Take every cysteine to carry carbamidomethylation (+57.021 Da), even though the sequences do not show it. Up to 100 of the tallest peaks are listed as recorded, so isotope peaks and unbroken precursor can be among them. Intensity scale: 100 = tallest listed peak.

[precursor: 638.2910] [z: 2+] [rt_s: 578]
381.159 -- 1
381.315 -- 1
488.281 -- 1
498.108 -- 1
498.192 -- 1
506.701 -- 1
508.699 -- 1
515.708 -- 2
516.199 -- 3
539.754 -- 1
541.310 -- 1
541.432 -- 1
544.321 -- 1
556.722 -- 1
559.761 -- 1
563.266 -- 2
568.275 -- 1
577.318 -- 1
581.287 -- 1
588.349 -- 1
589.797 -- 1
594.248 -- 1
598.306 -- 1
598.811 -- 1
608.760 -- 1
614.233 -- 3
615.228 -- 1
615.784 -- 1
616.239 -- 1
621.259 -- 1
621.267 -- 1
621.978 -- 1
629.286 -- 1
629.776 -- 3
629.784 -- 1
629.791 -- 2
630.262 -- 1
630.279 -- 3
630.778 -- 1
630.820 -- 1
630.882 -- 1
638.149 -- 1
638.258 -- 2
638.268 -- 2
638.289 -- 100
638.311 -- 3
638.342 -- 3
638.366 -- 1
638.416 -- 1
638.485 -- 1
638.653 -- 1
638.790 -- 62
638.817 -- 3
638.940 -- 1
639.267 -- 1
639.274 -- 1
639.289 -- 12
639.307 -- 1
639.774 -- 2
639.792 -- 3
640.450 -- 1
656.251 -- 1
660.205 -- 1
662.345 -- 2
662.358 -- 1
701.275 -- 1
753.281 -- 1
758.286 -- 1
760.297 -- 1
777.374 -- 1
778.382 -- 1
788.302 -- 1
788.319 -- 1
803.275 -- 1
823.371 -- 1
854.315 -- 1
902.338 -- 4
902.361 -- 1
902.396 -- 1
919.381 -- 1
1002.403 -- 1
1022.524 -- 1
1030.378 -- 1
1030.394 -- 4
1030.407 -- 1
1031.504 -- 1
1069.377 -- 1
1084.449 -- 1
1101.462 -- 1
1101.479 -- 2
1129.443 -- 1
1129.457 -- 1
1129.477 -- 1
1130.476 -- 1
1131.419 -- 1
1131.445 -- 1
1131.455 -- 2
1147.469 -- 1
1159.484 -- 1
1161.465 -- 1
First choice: VRY(+79.97)DSSNQVK
How sure: 99%
PTMs: phosphorylation on Y3; Calculated mass: 1274.5656 Da; Backbone bonds with an ion: 7 of 9; Protein: Methyl-CpG-binding domain protein 3 (MBD3, O95983); Measured neutral mass: 1274.567 Da
Assignments: 488.28 y4, 506.70 b8-18^2+, 515.71 b8^2+, 556.72 b9-17^2+, 614.23 b4, 629.29 precursor-18^2+, 629.78 precursor-17^2+, 629.78 precursor-18^2+ isotope, 629.79 precursor-18^2+ isotope, 638.29 precursor^2+, 662.35 y6, 701.28 b5, 760.30 a6, 777.37 y7, 788.30 b6, 902.34 b7, 1002.40 y8-18, 1030.39 b8, 1101.48 a9, 1129.48 b9, 1130.48 b9 isotope, 1159.48 y9-17

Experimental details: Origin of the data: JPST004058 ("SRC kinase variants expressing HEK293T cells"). Biological source: Homo sapiens. Recorded for this sample: strain: HEK293T; material: cell lysate; extract: TiO2 phosphopeptide enrichment. Digestion enzyme: trypsin.